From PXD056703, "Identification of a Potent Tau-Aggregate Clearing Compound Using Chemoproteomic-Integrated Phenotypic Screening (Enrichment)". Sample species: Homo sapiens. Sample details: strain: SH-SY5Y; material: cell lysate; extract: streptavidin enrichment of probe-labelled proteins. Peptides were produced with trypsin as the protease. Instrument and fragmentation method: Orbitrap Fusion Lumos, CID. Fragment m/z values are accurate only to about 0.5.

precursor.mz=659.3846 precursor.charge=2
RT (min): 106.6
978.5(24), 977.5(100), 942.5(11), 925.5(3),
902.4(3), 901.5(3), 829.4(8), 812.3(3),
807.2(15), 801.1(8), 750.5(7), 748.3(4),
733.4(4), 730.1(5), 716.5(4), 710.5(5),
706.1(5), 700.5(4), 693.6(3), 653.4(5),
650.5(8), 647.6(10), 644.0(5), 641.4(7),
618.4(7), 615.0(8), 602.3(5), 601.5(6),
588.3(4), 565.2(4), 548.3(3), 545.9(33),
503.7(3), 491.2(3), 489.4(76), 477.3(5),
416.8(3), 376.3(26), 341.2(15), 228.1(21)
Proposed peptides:
  INIPFDELK(tmt) - 0.99
Modified residues: a TMT 6/10/11-plex tag on K9 | Calculated mass: 1316.7543 Da | Mass error: +0.3 ppm | Share of listed intensity explained: 73% | Bonds covered: 6 of 8 | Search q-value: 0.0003 | Species: Homo sapiens | Residues the ladder does not order: I1-N2, P4-F5
Peaks accounted for: 376.3 -> y1, 489.4 -> y2, 618.4 -> y3, 733.4 -> y4, 977.5 -> y6, 545.9 -> y7^2, 228.1 -> b2, 341.2 -> b3, 700.5 -> b6, 829.4 -> b7, 942.5 -> b8, 716.5 -> y4-NH3, 812.3 -> b7-NH3, 925.5 -> b8-NH3, 650.5 -> precursor-H2O^2, 978.5 -> y6 iso1